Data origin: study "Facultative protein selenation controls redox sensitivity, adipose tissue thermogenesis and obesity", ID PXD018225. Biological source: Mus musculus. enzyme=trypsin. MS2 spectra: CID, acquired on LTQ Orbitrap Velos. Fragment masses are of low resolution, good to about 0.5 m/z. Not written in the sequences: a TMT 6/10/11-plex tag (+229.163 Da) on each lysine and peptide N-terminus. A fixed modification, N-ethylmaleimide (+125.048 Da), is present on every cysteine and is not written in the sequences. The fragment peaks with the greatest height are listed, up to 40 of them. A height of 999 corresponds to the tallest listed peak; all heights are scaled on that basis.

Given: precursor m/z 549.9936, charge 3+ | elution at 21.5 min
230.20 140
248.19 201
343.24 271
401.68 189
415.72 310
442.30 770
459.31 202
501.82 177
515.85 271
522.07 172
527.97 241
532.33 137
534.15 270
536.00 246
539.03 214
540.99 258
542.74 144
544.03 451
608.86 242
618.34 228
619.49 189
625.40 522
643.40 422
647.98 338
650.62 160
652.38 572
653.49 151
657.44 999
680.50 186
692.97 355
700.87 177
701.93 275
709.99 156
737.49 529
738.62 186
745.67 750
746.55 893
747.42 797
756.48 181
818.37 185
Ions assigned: {"y5+": 618.34, "y7+ +SL": 818.37, "b3++ +KNE": 415.72, "b4++ +S": 459.31, "b5++ +L": 515.85, "b6++ +W": 608.86, "b7++ +S": 652.38, "b8++ +V": 701.93, "b9++ +A": 737.49, "b7-H2O++": 643.40, "b8-H2O++": 692.97, "precursor-H2O+++": 544.03}
Possible sequences: {"KNESLWSVAR": "99%"}
Theoretical neutral mass: 1646.9510 Da
Mass error: +4.8 ppm
Matched intensity: 31%
From protein: Glycerol-3-phosphate acyltransferase 1, mitochondrial (Gpam, Q61586)
Location: 374-383
Protein's organism: Mus musculus
Observed mass: 1646.959 Da